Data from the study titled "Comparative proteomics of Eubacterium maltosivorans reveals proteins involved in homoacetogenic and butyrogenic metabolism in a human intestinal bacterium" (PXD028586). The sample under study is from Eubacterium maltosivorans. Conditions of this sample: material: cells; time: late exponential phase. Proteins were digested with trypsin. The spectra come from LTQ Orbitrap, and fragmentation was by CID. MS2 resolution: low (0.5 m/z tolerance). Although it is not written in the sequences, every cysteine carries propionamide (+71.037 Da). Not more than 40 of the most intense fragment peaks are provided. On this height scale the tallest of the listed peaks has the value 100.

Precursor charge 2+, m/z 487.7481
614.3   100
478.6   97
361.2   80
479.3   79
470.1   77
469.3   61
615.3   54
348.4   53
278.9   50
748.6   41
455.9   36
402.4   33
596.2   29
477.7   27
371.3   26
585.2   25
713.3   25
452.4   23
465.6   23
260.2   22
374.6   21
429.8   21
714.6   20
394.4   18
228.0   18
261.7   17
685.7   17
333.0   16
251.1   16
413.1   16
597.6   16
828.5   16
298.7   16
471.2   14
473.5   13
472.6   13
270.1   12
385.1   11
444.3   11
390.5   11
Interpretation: M[Oxidation]NVPQELK
Assignment confidence: highly likely
PTMs: oxidation on M1
Elemental formula: C41H71N11O14S
Mass error: -8.8 ppm
Share of listed intensity explained: 30%
Backbone bonds with an ion: 4 of 7
Species: Eubacterium maltosivorans
Measured neutral mass: 973.482 Da
Residues the ladder does not order: M1-N2, P4-E6
Explained peaks:
260.2: y2
333.0: a3
361.2: b3
371.3: y3-H2O
478.6: precursor-H2O++
614.3: y5
713.3: y6
828.5: b7